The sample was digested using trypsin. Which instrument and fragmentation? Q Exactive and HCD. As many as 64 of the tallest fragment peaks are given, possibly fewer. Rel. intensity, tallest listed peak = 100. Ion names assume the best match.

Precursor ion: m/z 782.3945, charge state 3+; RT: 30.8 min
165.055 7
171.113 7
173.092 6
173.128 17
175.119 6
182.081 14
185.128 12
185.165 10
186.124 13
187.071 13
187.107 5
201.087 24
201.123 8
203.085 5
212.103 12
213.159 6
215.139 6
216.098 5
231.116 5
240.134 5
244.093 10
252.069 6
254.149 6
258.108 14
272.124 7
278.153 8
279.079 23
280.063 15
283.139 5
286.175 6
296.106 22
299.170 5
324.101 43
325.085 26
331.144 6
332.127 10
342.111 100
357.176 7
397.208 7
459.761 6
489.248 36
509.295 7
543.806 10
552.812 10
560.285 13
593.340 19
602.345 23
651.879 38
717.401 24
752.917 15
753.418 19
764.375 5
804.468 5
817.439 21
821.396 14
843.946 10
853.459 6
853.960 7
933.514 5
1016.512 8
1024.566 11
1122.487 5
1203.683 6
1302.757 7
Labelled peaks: 182.081 is y1 | 185.128 is b2 | 258.108 is AEG internal | 272.124 is AEA internal | 286.175 is VSV internal | 324.101 is y2-H2O | 331.144 is GIC[+57.0215] internal | 332.127 is MAE internal | 342.111 is y2 | 459.761 is b9²⁺ | 509.295 is b10²⁺ | 543.806 is b11-H2O²⁺ | 552.812 is b11²⁺ | 593.340 is b12-H2O²⁺ | 602.345 is b12²⁺ | 651.879 is b13²⁺ | 717.401 is b14²⁺ | 752.917 is b15²⁺ | 753.418 is b15²⁺ M+1 | 804.468 is b8 | 817.439 is b16²⁺ | 843.946 is b17-H2O²⁺ | 1203.683 is b12 | 1302.757 is b13
Peptide: LAGKPTHVNVSVVMAEAEGIC[+57.0215]Y
Confidence: firm, 99%
Alternatives: none found
Modified residues: carbamidomethylation on C21
Calculated monoisotopic mass: 2344.1555 Da
Matched intensity: 51%
Bonds covered: 12 of 21
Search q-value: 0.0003
Measured neutral mass: 2344.162 Da
Stretches of unproven order: L1-A2, G3-V8, A17-I20